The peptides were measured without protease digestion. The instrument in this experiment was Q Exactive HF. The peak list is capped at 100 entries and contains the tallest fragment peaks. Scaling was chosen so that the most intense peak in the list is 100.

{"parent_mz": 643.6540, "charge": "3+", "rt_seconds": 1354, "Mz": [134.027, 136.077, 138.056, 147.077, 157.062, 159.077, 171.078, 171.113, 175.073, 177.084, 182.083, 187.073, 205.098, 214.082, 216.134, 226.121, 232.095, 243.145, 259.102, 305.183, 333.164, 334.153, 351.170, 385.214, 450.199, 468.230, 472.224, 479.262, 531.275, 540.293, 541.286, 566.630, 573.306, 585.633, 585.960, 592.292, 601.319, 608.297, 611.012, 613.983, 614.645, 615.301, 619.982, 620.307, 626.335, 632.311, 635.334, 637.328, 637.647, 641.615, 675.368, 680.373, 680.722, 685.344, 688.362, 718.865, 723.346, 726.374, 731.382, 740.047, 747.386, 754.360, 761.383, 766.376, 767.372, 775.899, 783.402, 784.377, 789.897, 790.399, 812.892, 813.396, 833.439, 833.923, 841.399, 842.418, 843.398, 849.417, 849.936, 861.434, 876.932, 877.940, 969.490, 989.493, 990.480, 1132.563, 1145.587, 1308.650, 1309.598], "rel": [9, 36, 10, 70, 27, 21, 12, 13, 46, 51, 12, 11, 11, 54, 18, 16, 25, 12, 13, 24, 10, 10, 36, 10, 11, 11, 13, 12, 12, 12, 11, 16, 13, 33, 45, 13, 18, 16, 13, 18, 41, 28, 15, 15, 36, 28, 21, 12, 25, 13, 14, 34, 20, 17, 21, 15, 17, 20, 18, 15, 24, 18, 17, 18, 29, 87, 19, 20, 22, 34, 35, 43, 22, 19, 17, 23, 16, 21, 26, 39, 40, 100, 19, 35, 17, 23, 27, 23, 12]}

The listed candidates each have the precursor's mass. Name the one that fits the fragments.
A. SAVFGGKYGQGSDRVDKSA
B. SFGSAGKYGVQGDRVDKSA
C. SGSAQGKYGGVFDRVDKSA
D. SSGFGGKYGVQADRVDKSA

D, sequence SSGFGGKYGVQADRVDKSA. Per candidate, the matched b and y ions number 7 for A, 8 for B, 8 for C and 20 for D.

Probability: 0.99
Peak annotations:
| m/z | ion |
|---|---|
| 877.940 | y17++ |
| 775.899 | y15++ |
| 147.077 | a2 |
| 214.082 | b3-H2O |
| 177.084 | y2 |
| 175.073 | b2 |
| 813.396 | b16++ 13C |
| 614.645 | y18+++ |
| 876.932 | b17++ |
| 861.434 | y8 |
| 136.077 | Imm-Y |
| 812.892 | b16++ |
| 989.493 | y9 |
| 790.399 | y7 |
| 585.633 | y17+++ |
| 767.372 | y15-NH3++ |
| 1145.587 | y11 |
| 157.062 | b2-H2O |
| 232.095 | b3 |
| 637.647 | p-H2O+++ |
| 305.183 | y3 |
| 747.386 | y14++ |
| 1308.650 | y12 |
| 159.077 | y2-H2O |
| 849.417 | y16++ |
| 784.377 | b8 |
| 216.134 | int KS |
| 841.399 | b9 |
| 718.865 | y13++ |
| 675.368 | y6 |
| 573.306 | y11++ |
| 243.145 | int GGK |
| 205.098 | int GF |